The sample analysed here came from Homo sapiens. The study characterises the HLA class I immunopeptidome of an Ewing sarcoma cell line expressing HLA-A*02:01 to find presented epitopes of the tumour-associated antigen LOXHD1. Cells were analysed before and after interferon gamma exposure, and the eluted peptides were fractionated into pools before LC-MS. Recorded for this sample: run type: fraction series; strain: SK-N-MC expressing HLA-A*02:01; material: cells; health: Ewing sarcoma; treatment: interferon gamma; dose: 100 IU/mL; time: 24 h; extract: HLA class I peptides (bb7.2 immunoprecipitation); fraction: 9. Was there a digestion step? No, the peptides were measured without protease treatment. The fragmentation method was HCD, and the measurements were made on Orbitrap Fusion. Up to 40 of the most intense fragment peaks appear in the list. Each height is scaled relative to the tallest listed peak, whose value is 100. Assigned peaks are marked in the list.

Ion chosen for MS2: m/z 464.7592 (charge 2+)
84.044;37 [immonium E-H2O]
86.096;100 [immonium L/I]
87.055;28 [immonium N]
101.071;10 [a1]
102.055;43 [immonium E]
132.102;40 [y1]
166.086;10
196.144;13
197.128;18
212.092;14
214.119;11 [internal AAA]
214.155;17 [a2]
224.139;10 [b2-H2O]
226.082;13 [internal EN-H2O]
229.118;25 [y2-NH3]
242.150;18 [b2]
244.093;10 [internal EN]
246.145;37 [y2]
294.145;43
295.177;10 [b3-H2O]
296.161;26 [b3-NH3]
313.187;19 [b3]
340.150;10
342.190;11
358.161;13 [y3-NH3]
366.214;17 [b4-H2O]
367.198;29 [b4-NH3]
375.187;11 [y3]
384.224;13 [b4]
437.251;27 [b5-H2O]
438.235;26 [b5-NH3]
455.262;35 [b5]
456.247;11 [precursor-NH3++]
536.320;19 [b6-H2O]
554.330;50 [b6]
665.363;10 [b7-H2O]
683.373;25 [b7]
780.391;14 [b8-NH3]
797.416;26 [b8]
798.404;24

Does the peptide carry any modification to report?
None.

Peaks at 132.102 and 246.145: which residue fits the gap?
The match is asparagine (N): gap 114.043, residue mass 114.043.

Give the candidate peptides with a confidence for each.
QLAAAVENL (confidence 99%)

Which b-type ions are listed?
b2, b3, b4, b5, b6, b7 and b8.